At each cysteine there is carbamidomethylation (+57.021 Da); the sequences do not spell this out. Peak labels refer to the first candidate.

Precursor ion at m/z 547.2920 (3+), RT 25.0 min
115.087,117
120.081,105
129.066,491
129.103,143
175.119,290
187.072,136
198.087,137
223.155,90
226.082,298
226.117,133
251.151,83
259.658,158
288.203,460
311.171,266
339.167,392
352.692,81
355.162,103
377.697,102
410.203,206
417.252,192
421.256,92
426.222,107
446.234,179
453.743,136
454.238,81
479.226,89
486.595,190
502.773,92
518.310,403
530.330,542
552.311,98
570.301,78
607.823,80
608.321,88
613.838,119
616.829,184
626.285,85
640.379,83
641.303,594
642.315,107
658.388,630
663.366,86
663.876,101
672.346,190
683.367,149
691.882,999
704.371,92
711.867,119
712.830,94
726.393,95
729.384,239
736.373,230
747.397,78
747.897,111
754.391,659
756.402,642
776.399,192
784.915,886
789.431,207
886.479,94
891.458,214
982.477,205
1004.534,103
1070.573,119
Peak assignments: 175.119 y1 +R | 288.203 y2 +L | 530.330 y4 +LE | 658.388 y5 +Q | 789.431 y6 +M | 886.479 y7 +P | 1070.573 y9 +PS | 613.838 y10^2+ +R | 663.366 y11^2+ +V | 691.882 y12^2+ +G | 756.402 y13^2+ +E | 784.915 y14^2+ +G | 129.066 b2 +AG | 570.301 b6 | 754.391 b8 +PS | 377.697 b8^2+ | 426.222 b9^2+ +P | 982.477 b10 +M | 640.379 y5-H2O | 683.367 y12-NH3^2+ | 747.397 y13-H2O^2+ | 747.897 y13-NH3^2+ | 776.399 y14-NH3^2+ | 736.373 b8-H2O | 726.393 a8 | 187.072 internal GE
Candidate: AGEGVRPSPMQLELR (very high)
Mods: none
Molecular formula: C69H118N22O22S
Organism: Homo sapiens
Residues the ladder does not order: P7-S8, L12-E13

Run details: Taxonomy: Homo sapiens. Sample conditions: run type: fraction series; strain: Hep3B; material: cells; health: hepatocellular carcinoma; method: Q Exactive, data-dependent LC-MS/MS; fraction: fraction 5. Method used for fragmentation: HCD.